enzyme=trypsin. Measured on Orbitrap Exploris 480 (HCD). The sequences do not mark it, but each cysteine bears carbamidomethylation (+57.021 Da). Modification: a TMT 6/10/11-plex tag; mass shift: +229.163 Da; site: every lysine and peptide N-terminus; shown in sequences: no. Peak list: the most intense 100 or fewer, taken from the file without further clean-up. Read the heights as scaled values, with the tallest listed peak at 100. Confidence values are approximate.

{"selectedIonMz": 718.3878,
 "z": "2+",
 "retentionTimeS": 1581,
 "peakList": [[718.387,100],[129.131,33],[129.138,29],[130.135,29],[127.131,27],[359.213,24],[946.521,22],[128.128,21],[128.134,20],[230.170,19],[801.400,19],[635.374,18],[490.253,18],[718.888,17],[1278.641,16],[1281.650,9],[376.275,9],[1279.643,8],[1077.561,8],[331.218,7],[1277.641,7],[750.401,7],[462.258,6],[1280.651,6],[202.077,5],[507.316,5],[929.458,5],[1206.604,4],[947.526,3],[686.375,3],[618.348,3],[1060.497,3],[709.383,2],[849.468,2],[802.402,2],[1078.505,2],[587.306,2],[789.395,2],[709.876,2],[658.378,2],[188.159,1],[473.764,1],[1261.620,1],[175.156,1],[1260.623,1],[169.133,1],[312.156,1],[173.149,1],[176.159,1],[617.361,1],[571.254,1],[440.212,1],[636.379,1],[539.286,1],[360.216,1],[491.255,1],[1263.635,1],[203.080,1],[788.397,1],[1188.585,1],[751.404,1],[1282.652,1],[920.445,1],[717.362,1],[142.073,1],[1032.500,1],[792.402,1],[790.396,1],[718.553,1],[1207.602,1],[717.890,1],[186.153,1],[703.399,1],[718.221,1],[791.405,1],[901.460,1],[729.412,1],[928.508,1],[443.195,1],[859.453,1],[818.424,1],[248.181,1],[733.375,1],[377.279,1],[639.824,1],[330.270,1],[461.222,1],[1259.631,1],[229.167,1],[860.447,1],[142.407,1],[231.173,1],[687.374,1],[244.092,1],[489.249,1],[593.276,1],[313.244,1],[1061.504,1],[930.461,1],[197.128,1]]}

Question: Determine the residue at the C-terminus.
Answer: K = lysine.

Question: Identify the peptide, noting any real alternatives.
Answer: EMPVDQMK - confident

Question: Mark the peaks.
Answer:
- y1, 376.275
- y2, 507.316
- y3, 635.374
- y4, 750.401
- y5, 849.468
- y6, 946.521
- y6 2+, 473.764
- y7, 1077.561
- y7 2+, 539.286
- b1, 359.213
- b2, 490.253
- b3, 587.306
- b4, 686.375
- b5, 801.400
- b6, 929.458
- b7, 1060.497
- y3-H2O, 617.361
- y3-NH3, 618.348
- y4-NH3, 733.375
- y6-H2O, 928.508
- a1, 331.218
- a2, 462.258
- a4, 658.378
- a6, 901.460
- a7, 1032.500
- prec-H2O 2+, 709.383
- prec 2+, 718.387
- int PV-CO, 169.133
- int PV, 197.128
- int DQ, 244.092
- int PVD, 312.156
- int PVDQ, 440.212
- int MPVD, 443.195
- int PVDQM, 571.254
- cleaved tag, 230.170
- tag reporter, 127.131
- tag reporter, 128.128
- tag reporter, 128.134
- tag reporter, 129.131
- tag reporter, 129.138
- tag reporter, 130.135
- cleaved tag isotope, 231.173
- b1 isotope, 360.216
- y1 isotope, 377.279
- b2 isotope, 491.255
- y3 isotope, 636.379
- b4 isotope, 687.374
- prec 2+ isotope, 718.888
- y4 isotope, 751.404
- b5 isotope, 802.402
- b6 isotope, 930.461
- y6 isotope, 947.526
- b7 isotope, 1061.504

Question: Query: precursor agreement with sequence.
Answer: Expected m/z 718.3881; deviation -0.4 ppm.

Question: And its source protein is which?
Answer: Gliding motility protein GldC (AOB46_04035, A0A0N0IYH9, Chryseobacterium indologenes), residues 59 to 66; number of other genes with the same peptide: 2.